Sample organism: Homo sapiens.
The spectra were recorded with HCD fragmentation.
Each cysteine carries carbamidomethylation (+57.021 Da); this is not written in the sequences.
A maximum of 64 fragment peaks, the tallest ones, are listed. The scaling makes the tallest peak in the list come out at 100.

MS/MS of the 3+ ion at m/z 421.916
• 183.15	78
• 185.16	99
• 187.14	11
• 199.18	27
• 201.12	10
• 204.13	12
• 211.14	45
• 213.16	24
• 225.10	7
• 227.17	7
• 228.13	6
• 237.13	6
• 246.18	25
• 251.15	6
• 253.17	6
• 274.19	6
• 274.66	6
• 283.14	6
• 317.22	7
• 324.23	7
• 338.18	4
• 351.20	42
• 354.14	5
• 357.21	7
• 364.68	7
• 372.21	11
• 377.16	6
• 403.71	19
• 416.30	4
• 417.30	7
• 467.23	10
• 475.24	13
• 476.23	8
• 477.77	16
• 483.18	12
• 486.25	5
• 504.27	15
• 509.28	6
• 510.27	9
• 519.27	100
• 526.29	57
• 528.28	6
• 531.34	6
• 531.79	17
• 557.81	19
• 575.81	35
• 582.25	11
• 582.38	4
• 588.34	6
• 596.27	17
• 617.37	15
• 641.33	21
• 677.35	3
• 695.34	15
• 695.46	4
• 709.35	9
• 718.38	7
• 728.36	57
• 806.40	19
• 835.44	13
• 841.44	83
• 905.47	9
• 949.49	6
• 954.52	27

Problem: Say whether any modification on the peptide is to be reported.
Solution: Yes, this peptide carries deamidation on Q8.

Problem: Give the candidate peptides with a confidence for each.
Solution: LVPLLSHQ[Deamidated]EVK
Match probability: 99%

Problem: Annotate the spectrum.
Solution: 185.16 a2+, 841.44 y7+, 728.36 y6+, 526.29 y9++, 351.20 y9+++, 954.52 y8+, 246.18 y2+, 213.16 b2+, 641.33 y5+, 477.77 y8++, 504.27 y4+, 483.18 internal SHQ[Deamidated]E, 467.23 internal LSHQ[Deamidated], 364.68 y6++, 357.21 y3-H2O+, 324.23 internal PLL, 354.14 internal SHQ[Deamidated], 486.25 y4-H2O+, 338.18 internal LSH